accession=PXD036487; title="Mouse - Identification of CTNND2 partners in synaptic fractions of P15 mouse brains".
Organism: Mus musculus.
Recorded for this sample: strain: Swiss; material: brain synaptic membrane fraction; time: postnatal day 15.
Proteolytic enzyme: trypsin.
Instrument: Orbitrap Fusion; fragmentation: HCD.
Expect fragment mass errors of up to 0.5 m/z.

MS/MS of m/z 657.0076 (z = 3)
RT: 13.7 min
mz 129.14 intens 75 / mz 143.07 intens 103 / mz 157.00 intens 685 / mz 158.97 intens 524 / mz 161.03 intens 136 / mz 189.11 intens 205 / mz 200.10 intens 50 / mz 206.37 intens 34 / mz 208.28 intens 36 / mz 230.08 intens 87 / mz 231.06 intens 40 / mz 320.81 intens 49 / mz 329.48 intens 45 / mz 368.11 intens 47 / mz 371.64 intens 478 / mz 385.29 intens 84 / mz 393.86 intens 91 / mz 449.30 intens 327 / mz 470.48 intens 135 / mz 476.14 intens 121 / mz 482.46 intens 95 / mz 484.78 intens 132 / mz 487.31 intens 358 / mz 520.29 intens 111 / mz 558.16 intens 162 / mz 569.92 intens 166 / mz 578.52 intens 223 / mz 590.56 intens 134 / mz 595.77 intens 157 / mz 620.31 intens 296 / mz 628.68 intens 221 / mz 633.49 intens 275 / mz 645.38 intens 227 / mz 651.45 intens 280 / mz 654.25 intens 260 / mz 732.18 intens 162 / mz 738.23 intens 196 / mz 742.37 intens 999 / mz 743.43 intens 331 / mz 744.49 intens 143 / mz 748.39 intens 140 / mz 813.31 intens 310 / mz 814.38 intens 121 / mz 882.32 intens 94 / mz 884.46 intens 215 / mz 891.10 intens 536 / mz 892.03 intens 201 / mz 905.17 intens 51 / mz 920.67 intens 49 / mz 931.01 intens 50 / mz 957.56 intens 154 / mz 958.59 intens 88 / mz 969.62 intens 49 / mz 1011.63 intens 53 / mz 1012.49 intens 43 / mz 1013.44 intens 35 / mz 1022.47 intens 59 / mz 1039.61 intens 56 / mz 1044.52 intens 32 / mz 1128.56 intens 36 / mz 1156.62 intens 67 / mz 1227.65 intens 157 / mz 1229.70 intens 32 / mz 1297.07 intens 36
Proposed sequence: STPTRGQTQQAAPSAPGSVK (strong)
Elemental formula: C81H137N27O30; Intensity explained: 42%; Backbone bonds with an ion: 7 of 19; Source protein: Protein sidekick-2 (Sdk2, Q6V4S5)
Annotation:
487.31,y(5)
645.38,y(7)
742.37,y(8)
371.64,y(8)++
813.31,y(9)
884.46,y(10)
891.10,y(18)++
189.11,b(2)
957.56,b(9)
1156.62,b(11)
1227.65,b(12)
129.14,y(1)-H2O
569.92,b(11)-H2O++
161.03,a(2)
743.43,y(8) 13C
814.38,y(9) 13C
958.59,b(9) 13C